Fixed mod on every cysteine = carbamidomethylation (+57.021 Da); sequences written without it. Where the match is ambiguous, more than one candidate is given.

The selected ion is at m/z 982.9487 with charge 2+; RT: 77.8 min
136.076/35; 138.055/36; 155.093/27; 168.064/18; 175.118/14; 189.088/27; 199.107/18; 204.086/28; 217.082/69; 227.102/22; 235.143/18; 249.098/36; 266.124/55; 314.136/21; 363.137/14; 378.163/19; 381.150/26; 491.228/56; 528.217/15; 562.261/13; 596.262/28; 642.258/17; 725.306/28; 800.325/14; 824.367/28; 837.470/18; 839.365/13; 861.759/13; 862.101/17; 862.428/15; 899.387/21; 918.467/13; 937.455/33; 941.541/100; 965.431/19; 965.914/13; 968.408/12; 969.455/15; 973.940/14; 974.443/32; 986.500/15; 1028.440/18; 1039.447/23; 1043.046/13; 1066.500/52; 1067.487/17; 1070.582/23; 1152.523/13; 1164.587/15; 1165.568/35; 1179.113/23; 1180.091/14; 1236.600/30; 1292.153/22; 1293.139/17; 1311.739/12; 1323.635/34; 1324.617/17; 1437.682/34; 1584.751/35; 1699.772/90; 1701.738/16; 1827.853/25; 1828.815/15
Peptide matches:
* HQDFNSAVQ[Deamidated]LVENFCR: 0.99
Precursor error: -0.9 ppm
Explained intensity: 45%
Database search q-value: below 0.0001
Protein match: Prothrombin (F2, P00734)
Taxon: Homo sapiens
Stretches of unproven order: N13-C15
Peaks accounted for: y1 = 175.12, b2-NH3 = 249.10, b2 = 266.12, b3-H2O = 363.14, b3 = 381.15, b4 = 528.22, b10-H2O++ = 562.26, y4 = 596.26, b5 = 642.26, y5 = 725.31, b7 = 800.33, y6 = 824.37, b8 = 899.39, y7 = 937.46, precursor-H2O++ = 973.94, precursor-NH3++ = 974.44, b9 = 1028.44, y8 = 1066.50, y9 = 1165.57, y10 = 1236.60, y11 = 1323.64, y12 = 1437.68, y13 = 1584.75, y14 = 1699.77, y15 = 1827.85

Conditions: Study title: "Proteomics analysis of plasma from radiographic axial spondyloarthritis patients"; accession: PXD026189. The sample originates from Homo sapiens. The sample: material: depleted plasma; treatment: adalimumab; clinical group: axial spondyloarthritis, non-responder. Proteins were digested with trypsin. The instrument in this experiment was Q Exactive HF.